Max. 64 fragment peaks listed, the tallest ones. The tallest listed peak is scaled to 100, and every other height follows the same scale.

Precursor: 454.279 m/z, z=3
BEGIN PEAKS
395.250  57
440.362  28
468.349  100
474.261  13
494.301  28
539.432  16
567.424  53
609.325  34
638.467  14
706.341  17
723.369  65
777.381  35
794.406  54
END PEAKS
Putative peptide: KLLIVANDVTFK
Confidence: fairly confident
Other contenders: KLLVIANDVTFK [doubtful]
Another sequence also explains some of the peaks.
Calculated monoisotopic mass: 1359.8126 Da | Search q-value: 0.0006 | Neutral mass: 1359.815 Da
Marked peaks, assuming the first: 494.301 = y4 | 609.325 = y5 | 723.369 = y6 | 794.406 = y7 | 567.424 = b5 | 638.467 = b6 | 706.341 = y6-NH3 | 777.381 = y7-NH3 | 539.432 = a5

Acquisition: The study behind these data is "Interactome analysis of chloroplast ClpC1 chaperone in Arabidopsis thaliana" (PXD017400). The sample comes from Arabidopsis thaliana. Recorded for this sample: material: rosette leaf, StrepTactin affinity eluate. Proteins were digested with trypsin. Source instrument: Q Exactive.